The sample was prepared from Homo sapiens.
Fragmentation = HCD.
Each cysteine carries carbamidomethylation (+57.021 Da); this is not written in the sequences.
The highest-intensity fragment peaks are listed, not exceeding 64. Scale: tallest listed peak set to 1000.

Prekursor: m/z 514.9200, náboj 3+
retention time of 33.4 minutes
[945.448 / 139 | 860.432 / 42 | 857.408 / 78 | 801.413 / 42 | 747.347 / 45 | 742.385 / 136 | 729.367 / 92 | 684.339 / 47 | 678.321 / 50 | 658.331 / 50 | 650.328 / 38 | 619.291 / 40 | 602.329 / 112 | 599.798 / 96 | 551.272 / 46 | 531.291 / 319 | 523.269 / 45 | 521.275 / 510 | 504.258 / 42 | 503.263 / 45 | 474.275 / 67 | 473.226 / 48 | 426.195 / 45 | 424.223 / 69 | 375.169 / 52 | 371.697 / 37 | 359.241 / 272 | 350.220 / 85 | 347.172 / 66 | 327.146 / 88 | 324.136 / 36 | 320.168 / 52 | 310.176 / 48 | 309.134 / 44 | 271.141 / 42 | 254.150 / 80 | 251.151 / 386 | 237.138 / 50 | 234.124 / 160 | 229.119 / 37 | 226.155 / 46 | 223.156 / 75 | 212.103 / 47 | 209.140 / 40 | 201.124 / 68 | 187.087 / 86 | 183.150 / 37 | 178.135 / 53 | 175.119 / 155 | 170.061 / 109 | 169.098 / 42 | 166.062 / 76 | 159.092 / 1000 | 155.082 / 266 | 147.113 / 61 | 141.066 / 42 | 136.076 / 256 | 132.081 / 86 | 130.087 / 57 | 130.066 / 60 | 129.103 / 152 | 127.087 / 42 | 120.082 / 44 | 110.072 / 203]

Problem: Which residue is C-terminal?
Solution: Lysine, K.

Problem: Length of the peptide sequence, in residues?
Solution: The peptide is 15 residues long.

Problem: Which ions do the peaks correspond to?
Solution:
ion	m/z
imm. W	159.092
y5	521.275
int PG	155.082
imm. Y	136.076
imm. H	110.072
y1-18	129.103
y9	945.448
y12^2	599.798
y7	729.367
b3-18	327.146
int PGV	254.150
y4	424.223
y1	147.113
y1-17	130.087
int PGGY	375.169
y6	658.331
y2	310.176
y9^2	473.226
int PGG	212.103
y11^2	551.272
int PG-28	127.087
b2-18	141.066

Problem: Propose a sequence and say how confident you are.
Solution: GTWPGVSEAHPGGYK
Confidence: high
Other contenders: none close

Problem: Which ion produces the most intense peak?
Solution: What appears at m/z 159.092 is imm. W, namely the immonium ion of tryptophan.

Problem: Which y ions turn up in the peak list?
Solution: y1, y2, y4, y5, y6, y7, y9, y11 and y12.